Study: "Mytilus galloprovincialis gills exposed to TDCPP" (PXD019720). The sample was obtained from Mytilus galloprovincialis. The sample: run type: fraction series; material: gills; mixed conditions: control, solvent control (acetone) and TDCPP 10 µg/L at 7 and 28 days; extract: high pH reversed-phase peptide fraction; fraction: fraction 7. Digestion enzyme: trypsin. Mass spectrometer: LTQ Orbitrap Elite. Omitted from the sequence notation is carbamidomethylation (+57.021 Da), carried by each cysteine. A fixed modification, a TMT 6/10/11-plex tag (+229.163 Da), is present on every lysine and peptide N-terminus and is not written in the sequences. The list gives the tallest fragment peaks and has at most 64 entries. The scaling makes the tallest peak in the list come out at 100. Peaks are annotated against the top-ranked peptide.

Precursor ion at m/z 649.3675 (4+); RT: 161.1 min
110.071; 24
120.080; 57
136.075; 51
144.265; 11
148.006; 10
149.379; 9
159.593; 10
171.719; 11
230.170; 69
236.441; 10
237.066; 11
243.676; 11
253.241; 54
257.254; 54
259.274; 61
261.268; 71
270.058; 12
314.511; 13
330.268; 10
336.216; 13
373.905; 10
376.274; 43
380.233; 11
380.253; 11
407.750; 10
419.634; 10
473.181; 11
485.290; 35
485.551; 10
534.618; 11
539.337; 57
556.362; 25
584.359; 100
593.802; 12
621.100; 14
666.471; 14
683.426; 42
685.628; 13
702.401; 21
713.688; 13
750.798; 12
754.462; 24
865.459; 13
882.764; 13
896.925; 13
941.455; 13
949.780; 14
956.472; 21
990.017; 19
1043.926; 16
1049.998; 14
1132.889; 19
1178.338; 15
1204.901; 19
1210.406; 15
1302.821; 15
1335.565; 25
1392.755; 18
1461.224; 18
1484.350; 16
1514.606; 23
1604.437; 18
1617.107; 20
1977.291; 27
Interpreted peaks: 376.274 = y1 +K, 539.337 = y2 +Y, 702.401 = y3 +Y, 865.459 = y4 +Y, 485.290 = b3 +GPT, 584.359 = b4 +V, 683.426 = b5 +V, 754.462 = b6 +A, 556.362 = a4, 120.080 = immonium F, 136.075 = immonium Y, 230.170 = cleaved tag
Candidate sequences:
* GPTVVAFDDKLQYYYK (0.99)
PTMs: only the fixed ones; Elemental formula: C115[13C]12H191N22[15N]3O32; Theoretical neutral mass: 2593.4401 Da; Precursor mass error: +0.3 ppm; Share of listed intensity explained: 37%; Backbone bonds with an ion: 8 of 15; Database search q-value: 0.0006; Residues whose order the peaks leave open: G1-T3, F7-Q12